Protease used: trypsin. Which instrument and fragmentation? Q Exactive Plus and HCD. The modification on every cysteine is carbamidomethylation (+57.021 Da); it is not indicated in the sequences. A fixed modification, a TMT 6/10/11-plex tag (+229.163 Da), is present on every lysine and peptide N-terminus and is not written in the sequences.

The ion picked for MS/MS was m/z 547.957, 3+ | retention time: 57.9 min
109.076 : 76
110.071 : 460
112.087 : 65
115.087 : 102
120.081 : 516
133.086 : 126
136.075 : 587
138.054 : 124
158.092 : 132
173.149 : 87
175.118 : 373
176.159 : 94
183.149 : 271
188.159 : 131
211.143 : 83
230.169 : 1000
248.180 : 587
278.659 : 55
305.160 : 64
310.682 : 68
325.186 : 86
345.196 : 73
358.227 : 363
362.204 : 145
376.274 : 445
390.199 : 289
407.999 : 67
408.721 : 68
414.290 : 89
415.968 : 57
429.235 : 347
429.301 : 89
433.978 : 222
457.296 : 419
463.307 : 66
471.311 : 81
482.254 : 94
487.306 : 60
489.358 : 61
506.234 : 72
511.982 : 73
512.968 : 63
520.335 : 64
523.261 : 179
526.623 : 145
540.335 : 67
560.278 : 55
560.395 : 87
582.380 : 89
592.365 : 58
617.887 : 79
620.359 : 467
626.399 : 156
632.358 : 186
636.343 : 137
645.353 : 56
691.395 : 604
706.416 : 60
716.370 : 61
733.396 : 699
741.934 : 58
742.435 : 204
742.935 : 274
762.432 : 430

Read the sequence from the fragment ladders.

The precursor at m/z 547.957 with charge 3+ has a neutral mass of 1640.849 Da.

Reading the y ions from the C-terminus, with water plus a proton (19.018) as the start:
y1 175.118: +156.100 = R
y? 523.261: +348.143 = a gap, left open
y? 636.343: +113.082 = L/I
y? 733.396: +97.053 = P
Final y -> MH+: 908.46 = a gap, left open

b-ion series, N-terminus onward, starting at 1.007 (a proton):
b1 358.227: +357.220 = Q with the terminal +229.16
b2 457.296: +99.069 = V
b3 620.359: +163.063 = Y
b4 691.395: +71.036 = A
b5 762.432: +71.037 = A

From b 762.432, y 733.396 and the neutral mass: 147.04 = M(+15.99)

Reading, N- to C-terminus: QVYAAM[Oxidation]PL[348.143]R (unresolved stretches are given as masses). L = Leu or Ile.

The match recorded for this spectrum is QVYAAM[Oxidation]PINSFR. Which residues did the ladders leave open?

The gap of 348.143 is NSF, calculated 348.143.
The whole peptide comes to 1640.855 Da, against 1640.849 measured.

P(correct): 99%
Fragment ions: {"175.118": "y1", "523.261": "y4", "636.343": "y5", "733.396": "y6", "358.227": "b1", "457.296": "b2", "620.359": "b3", "691.395": "b4", "762.432": "b5", "158.092": "y1-NH3", "305.160": "y2-NH3", "506.234": "y4-NH3", "716.370": "y6-NH3", "429.301": "a2", "592.365": "a3", "526.623": "prec-CH4SO 3+", "183.149": "internal PI-CO", "211.143": "internal PI", "325.186": "internal PIN", "112.087": "R-NH3 immonium", "120.081": "F immonium", "136.075": "Y immonium", "230.169": "whole tag"}